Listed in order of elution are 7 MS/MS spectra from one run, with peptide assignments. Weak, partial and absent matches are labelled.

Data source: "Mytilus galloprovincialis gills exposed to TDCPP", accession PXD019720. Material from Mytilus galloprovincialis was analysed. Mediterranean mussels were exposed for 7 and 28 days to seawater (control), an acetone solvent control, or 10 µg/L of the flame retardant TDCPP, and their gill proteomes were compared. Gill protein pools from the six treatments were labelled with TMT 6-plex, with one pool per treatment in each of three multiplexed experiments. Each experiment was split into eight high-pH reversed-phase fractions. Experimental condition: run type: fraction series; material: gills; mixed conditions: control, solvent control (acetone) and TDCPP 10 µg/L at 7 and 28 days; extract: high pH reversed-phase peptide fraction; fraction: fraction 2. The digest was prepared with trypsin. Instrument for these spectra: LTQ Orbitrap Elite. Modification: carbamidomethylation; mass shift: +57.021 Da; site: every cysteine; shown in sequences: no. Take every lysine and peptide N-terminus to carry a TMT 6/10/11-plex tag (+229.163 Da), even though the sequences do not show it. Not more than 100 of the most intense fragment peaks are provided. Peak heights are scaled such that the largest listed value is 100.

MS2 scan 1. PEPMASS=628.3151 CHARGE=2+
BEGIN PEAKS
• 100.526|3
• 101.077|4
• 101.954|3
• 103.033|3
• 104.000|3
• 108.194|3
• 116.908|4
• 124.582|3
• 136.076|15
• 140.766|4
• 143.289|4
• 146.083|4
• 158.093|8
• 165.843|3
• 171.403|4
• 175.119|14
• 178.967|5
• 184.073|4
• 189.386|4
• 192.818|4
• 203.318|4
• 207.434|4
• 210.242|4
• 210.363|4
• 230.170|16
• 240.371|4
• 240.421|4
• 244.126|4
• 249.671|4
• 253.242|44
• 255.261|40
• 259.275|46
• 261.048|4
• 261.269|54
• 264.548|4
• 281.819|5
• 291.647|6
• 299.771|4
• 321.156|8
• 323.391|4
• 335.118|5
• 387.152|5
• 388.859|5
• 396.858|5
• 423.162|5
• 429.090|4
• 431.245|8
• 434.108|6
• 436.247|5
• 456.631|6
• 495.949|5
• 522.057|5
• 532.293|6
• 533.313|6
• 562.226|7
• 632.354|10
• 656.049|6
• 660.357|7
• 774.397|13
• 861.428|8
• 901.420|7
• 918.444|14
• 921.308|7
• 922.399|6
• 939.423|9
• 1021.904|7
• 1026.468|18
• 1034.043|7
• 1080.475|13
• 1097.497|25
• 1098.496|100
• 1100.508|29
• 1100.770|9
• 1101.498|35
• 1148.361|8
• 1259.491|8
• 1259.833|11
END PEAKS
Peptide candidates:
#1 SNTQNSGYR - strong
Formula: C48[13C]4H83N16[15N]O19
Annotation:
| m/z | ion |
|---|---|
| 136.076 | imm. Y |
| 158.093 | y1-NH3 |
| 175.119 | y1 |
| 230.170 | intact tag |
| 321.156 | y2-NH3 |
| 431.245 | b2 |
| 532.293 | b3 |
| 632.354 | a4 |
| 660.357 | b4 |
| 774.397 | b5 |
| 861.428 | b6 |
| 901.420 | b7-NH3 |
| 918.444 | b7 |
| 922.399 | y8-NH3 |
| 939.423 | y8 |

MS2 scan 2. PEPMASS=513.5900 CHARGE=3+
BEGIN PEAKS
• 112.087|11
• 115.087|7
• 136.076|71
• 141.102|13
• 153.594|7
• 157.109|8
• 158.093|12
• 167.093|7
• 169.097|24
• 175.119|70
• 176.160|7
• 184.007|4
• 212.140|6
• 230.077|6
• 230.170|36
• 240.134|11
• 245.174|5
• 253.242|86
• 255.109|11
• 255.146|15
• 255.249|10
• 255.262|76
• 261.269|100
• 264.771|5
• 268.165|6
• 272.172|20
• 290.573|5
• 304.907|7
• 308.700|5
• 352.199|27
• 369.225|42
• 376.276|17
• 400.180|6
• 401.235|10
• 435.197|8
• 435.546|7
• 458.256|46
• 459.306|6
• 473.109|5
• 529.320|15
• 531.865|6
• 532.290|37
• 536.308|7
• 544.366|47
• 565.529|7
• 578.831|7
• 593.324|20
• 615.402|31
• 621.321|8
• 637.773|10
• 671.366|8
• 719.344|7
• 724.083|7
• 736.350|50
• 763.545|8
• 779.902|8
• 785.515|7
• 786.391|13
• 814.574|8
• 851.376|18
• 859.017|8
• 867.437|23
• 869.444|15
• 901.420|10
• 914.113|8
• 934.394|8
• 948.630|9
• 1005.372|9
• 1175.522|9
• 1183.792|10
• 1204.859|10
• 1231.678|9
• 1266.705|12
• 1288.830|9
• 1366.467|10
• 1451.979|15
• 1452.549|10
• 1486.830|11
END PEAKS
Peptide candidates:
#1 GGGGYDDRYPPR - very strong
Formula: C64[13C]4H100N19[15N]O21
Annotation:
| m/z | ion |
|---|---|
| 112.087 | imm. R-NH3 |
| 136.076 | imm. Y |
| 157.109 | y1-H2O |
| 158.093 | y1-NH3 |
| 175.119 | y1 |
| 230.170 | intact tag |
| 255.146 | y2-NH3 |
| 272.172 | y2 |
| 352.199 | y3-NH3 |
| 369.225 | y3 |
| 401.235 | b3 |
| 435.197 | internal DRY |
| 458.256 | b4 |
| 532.290 | y4 |
| 593.324 | a5 |
| 621.321 | b5 |
| 671.366 | y5-NH3 |
| 736.350 | b6 |
| 786.391 | y6-NH3 |
| 851.376 | b7 |
| 901.420 | y7-NH3 |

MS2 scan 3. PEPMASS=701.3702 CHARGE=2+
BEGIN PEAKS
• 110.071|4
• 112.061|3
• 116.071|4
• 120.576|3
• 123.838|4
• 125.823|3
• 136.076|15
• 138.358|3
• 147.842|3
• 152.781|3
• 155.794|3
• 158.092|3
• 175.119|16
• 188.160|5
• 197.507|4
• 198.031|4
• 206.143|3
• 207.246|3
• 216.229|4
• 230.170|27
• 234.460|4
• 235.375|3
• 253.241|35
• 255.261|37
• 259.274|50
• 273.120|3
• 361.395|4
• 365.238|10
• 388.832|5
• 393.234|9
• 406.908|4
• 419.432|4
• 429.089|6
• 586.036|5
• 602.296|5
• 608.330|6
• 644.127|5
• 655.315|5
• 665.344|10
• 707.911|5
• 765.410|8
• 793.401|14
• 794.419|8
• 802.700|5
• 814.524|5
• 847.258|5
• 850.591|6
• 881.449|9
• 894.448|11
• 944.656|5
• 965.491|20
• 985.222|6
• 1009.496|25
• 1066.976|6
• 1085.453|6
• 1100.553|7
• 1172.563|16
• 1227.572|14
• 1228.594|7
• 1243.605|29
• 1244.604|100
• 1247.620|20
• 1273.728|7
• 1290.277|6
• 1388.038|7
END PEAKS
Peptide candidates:
#1 YQSGQTAYVR - very strong
Formula: C59[13C]4H97N16[15N]O19
Annotation:
| m/z | ion |
|---|---|
| 136.076 | imm. Y |
| 158.092 | y1-NH3 |
| 175.119 | y1 |
| 230.170 | intact tag |
| 273.120 | internal QSG |
| 365.238 | a1 |
| 393.234 | b1 |
| 608.330 | b3 |
| 665.344 | b4 |
| 765.410 | a5 |
| 793.401 | b5 |
| 794.419 | y7 |
| 881.449 | y8 |
| 894.448 | b6 |
| 965.491 | b7 |
| 1009.496 | y9 |

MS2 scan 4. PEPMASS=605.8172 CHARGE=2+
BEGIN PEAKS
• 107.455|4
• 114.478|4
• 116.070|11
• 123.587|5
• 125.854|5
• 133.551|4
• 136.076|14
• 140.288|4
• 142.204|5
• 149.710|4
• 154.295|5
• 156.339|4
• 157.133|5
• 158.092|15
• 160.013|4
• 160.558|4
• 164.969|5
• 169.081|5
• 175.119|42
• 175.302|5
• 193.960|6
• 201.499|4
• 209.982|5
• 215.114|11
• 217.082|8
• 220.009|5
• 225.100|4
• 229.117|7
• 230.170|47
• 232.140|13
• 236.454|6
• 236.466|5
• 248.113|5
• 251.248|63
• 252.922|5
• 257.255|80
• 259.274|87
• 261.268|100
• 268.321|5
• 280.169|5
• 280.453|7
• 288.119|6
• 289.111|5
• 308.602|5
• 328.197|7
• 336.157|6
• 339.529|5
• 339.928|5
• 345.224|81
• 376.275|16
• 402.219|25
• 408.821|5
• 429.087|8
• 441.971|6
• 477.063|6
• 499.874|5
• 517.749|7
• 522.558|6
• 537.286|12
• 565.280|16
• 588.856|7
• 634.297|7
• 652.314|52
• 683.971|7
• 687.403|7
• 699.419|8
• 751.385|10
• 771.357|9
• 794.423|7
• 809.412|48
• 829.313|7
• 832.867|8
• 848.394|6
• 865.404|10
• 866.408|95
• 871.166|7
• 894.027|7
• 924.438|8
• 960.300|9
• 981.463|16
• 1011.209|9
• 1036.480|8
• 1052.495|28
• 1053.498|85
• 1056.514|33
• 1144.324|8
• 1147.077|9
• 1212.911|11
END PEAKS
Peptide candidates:
#1 DGAYTEIGR - very weak
Annotation:
| m/z | ion |
|---|---|
| 136.076 | imm. Y |
| 158.092 | y1-NH3 |
| 175.119 | y1 |
| 215.114 | y2-NH3 |
| 230.170 | intact tag |
| 232.140 | y2 |
| 328.197 | y3-NH3 |
| 336.157 | internal AYT |
| 345.224 | y3 |
| 402.219 | b2 |
| 809.412 | y7 |
| 848.394 | b6-H2O |
| 866.408 | b6 |

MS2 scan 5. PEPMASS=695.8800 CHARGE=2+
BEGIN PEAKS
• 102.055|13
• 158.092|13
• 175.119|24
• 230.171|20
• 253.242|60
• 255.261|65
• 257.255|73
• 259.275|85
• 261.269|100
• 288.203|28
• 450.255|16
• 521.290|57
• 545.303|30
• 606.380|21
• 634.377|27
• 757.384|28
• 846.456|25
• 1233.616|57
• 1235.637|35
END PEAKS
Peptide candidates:
#1 GYAIPDQELR - very strong
Formula: C59[13C]4H100N15[15N]O19
Annotation:
| m/z | ion |
|---|---|
| 102.055 | imm. E |
| 158.092 | y1-NH3 |
| 175.119 | y1 |
| 230.171 | intact tag |
| 288.203 | y2 |
| 450.255 | b2 |
| 521.290 | b3 |
| 545.303 | y4 |
| 606.380 | a4 |
| 634.377 | b4 |
| 757.384 | y6 |
| 846.456 | b6 |

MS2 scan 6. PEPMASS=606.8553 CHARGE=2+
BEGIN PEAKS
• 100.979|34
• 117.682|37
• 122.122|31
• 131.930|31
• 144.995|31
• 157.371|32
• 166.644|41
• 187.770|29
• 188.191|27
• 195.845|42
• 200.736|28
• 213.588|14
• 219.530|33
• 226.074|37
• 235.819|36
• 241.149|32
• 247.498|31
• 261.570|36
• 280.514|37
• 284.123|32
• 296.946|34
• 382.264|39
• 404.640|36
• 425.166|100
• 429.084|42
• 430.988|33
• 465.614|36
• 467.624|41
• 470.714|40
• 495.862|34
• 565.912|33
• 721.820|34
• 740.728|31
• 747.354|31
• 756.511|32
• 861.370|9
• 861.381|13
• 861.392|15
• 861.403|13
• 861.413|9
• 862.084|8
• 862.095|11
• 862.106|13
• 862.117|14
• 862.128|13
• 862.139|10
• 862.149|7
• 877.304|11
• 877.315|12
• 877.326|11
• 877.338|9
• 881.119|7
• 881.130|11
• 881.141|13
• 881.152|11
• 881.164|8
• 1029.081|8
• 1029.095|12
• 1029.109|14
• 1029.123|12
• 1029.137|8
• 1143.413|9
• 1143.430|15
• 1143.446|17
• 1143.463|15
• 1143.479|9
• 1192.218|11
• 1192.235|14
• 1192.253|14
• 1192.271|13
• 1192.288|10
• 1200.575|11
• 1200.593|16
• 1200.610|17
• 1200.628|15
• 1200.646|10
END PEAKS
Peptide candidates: no confident match

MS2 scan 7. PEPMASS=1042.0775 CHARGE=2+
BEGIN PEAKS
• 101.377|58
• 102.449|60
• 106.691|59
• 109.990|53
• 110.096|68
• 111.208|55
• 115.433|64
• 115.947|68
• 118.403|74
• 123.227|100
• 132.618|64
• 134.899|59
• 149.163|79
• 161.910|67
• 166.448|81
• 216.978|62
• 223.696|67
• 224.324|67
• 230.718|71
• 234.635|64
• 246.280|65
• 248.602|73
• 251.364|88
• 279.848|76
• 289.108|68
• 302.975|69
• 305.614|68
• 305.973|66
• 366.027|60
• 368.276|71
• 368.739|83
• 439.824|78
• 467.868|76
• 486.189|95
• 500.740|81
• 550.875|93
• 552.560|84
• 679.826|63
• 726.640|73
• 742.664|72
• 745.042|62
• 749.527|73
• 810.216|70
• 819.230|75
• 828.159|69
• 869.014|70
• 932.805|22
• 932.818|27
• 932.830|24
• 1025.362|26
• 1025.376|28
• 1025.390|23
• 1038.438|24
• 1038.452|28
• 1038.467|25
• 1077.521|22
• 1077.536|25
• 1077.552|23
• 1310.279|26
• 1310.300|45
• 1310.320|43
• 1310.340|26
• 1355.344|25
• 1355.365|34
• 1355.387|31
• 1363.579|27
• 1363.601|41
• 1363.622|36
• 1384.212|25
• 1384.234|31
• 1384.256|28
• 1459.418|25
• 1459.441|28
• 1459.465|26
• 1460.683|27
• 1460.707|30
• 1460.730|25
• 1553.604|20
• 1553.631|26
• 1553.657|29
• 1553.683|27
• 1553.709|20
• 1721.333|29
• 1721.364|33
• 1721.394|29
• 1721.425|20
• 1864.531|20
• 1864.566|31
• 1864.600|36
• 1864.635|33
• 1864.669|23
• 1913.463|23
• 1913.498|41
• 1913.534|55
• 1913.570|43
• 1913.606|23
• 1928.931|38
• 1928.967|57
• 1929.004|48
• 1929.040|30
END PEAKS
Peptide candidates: none found